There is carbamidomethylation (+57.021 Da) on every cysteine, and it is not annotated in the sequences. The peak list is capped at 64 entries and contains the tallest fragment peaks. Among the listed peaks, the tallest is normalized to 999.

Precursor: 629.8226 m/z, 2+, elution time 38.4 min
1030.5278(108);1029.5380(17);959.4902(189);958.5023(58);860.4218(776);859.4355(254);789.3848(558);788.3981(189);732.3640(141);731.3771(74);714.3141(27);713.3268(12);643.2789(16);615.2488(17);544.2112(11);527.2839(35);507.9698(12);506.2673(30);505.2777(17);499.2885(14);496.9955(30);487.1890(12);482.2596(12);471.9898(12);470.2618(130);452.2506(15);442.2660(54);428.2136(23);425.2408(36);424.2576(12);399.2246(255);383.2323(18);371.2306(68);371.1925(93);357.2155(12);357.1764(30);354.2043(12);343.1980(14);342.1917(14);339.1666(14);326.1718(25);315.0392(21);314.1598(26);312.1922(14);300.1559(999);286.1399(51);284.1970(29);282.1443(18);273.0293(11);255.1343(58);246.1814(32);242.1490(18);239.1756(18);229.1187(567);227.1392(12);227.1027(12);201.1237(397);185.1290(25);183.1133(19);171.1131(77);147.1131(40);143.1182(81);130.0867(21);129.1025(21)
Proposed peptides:
  DLAVAGPEMQ[+0.9840]VK (prob. 0.99)
Error: +2.5 ppm | Matched intensity: 79% | From protein: Major vault protein (MVP, Q14764) | Organism: Homo sapiens | Measured neutral mass: 1257.631 Da | Stretches of unproven order: D1-L2, P7-E8, M9-Q10
Explained peaks: y1 147.1131, y2 246.1814, y4 506.2673, y6 732.3640, y7 789.3848, y8 860.4218, y9 959.4902, y10 1030.5278, b2 229.1187, b3 300.1559, b4 399.2246, b5 470.2618, b6 527.2839, y1-H2O 129.1025, y1-NH3 130.0867, y3-H2O 357.2155, b3-H2O 282.1443, b5-H2O 452.2506, a2 201.1237, a4 371.2306, a5 442.2660, a6 499.2885, internal AV-CO 143.1182, internal AV 171.1131, internal LA 185.1290, internal PE 227.1027, internal AVA 242.1490, internal LAV 284.1970, internal PEMQ[+0.9840] 487.1890

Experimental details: Organism(s): Homo sapiens. The digestion used trypsin. Tandem mass spectra were obtained by HCD.